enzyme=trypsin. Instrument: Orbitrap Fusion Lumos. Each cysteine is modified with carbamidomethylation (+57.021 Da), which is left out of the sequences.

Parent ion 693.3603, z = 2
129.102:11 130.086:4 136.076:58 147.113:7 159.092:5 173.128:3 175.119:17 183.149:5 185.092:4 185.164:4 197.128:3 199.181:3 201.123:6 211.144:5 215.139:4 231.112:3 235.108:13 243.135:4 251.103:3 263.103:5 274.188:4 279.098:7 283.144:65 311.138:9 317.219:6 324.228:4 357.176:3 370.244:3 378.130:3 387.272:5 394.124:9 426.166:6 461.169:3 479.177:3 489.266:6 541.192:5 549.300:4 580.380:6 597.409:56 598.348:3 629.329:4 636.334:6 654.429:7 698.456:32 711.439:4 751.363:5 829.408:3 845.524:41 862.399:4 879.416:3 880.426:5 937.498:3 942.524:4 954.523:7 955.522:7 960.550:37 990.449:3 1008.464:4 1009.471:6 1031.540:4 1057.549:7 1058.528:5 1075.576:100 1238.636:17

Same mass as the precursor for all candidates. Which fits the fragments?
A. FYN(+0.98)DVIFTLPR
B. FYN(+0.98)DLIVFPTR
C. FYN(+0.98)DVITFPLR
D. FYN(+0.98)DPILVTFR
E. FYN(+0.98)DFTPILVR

Option E: FYN(+0.98)DFTPILVR. Compare the matched b and y ions: 8 for A, 8 for B, 8 for C, 8 for D and 12 for E.

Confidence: near certain, 99%
Fragment assignments: 175.12 is y1; 274.19 is y2; 387.27 is y3; 597.41 is y5; 698.46 is y6; 845.52 is y7; 960.55 is y8; 1075.58 is y9; 1238.64 is y10; 311.14 is b2; 426.17 is b3; 541.19 is b4; 370.24 is y3-NH3; 580.38 is y5-NH3; 283.14 is a2; 183.15 is internal PI-CO; 211.14 is internal PI; 235.11 is internal DF-CO; 251.10 is internal YN(+0.98)-CO; 263.10 is internal DF; 279.10 is internal YN(+0.98); 324.23 is internal PIL; 378.13 is internal N(+0.98)DF; 394.12 is internal YN(+0.98)D; 479.18 is internal N(+0.98)DFT; 136.08 is imm(Y)